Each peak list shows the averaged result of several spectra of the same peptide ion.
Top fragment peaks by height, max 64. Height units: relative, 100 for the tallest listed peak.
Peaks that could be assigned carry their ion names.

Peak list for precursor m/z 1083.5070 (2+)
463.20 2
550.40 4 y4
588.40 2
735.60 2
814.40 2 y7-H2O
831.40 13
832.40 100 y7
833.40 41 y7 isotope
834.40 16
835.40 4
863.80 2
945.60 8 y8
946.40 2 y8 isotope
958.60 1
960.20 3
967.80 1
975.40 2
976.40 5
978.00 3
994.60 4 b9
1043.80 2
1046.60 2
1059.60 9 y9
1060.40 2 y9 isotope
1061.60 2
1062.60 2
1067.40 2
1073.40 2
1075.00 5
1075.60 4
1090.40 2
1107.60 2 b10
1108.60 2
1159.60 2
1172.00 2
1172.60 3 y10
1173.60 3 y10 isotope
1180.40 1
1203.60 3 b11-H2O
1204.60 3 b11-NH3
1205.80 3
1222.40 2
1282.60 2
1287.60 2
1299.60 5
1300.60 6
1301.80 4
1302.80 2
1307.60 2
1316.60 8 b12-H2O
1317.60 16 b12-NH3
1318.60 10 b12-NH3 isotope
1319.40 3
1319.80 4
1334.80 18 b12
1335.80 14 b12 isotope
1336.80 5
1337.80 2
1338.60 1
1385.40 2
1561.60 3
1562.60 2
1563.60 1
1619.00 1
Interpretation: ITGGLYNC[Carbamidomethyl]DINIPGQSC[Carbamidomethyl]QR
Probability correct: 0.99
Competing matches: none in contention
Molecular formula: C89H144N28O31S2
Explained intensity: 64%
Bond coverage: 5 of 18

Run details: Taxonomy: Danio rerio. Peptide fragmentation: CID. Fragment masses are of low resolution, good to about 0.5 m/z.